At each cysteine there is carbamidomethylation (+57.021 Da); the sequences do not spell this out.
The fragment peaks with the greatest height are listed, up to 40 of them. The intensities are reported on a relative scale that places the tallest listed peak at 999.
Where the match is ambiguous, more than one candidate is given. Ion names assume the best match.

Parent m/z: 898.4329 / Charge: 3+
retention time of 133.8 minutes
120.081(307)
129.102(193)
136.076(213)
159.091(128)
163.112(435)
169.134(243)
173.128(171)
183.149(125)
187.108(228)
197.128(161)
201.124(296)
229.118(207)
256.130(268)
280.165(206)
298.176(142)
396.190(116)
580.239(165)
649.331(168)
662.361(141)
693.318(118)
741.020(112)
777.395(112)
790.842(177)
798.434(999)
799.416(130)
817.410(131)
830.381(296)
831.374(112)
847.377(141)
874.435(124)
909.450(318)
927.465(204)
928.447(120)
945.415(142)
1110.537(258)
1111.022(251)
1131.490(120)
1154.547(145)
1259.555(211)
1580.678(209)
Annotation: y4 at 580.24, y5 at 693.32, y6 at 830.38, y7 at 945.42, y8 at 1131.49, y10 at 1259.56, y13 at 1580.68, y13 2+ at 790.84, y14 2+ at 847.38, y20 2+ at 1110.54, b2 at 187.11, b3-H2O at 256.13, ISP-H2O internal at 280.17, ISP internal at 298.18, Imm-F at 120.08, Imm-W at 159.09
First choice: VSSISPGSATLLSSFGAWDHICNMR
Reliability: probable
Error: +1.2 ppm; Explained intensity: 37%; Bonds covered: 10 of 24; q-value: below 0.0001; Protein: Ubiquinone biosynthesis monooxygenase COQ6, mitochondrial (COQ6, Q9Y2Z9); Protein's organism: Homo sapiens; Order not fixed by the main ion series: V1-S2, S3-S5, P6-L11, S13-F15, G16-A17, C22-R25

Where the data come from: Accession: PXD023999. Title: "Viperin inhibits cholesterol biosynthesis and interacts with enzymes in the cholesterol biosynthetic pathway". The specimen is from Homo sapiens. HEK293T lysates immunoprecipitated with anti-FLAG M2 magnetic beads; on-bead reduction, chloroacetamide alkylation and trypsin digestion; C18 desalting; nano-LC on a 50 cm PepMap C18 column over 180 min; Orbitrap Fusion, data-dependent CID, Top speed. Recorded for this sample: strain: HEK293T; material: cells; genotype: 3x-FLAG-viperin overexpression; treatment: anti-FLAG pull-down; extract: anti-FLAG immunoprecipitation. Peptides were generated by digestion with trypsin. The fragmentation method was HCD, and the measurements were made on Orbitrap Fusion.